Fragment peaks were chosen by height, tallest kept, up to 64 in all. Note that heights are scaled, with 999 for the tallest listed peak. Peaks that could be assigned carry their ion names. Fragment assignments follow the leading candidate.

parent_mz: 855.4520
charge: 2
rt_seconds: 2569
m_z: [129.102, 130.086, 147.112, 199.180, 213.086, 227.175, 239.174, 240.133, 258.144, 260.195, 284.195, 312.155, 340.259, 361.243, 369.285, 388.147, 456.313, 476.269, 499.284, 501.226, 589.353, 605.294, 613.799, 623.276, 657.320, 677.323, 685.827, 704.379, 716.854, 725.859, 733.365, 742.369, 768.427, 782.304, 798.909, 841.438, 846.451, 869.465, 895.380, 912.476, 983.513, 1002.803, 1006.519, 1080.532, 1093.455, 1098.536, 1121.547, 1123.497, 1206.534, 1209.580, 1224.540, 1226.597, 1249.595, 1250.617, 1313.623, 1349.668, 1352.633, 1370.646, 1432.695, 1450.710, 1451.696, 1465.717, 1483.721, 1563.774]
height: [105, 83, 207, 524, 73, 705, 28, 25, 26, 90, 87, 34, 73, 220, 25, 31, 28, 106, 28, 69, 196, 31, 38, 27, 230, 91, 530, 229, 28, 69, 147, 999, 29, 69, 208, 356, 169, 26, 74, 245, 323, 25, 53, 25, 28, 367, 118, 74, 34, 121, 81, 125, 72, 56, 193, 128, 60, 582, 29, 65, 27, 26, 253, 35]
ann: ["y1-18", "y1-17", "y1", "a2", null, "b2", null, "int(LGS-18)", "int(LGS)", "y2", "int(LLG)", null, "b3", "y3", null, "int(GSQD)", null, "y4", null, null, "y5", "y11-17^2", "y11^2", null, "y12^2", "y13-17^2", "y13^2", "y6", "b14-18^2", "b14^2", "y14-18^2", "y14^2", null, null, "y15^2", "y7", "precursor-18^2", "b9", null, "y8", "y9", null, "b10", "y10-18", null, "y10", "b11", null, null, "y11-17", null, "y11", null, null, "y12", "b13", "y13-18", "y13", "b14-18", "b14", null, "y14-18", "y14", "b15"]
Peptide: LLLGSQDAAHDLDTLK, probability 0.99
Elemental formula: C74H124N20O26; Calculated mass: 1708.8996 Da; Error: -5.9 ppm; Explained intensity: 91%; Cleavages seen: 15 of 15; Protein: Dual specificity protein phosphatase 19 (DUSP19, Q8WTR2); Protein positions: 73-88; Organism: Homo sapiens; Order taken from the database: none

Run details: Sample source (organism): Homo sapiens. Spectra were acquired by HCD fragmentation.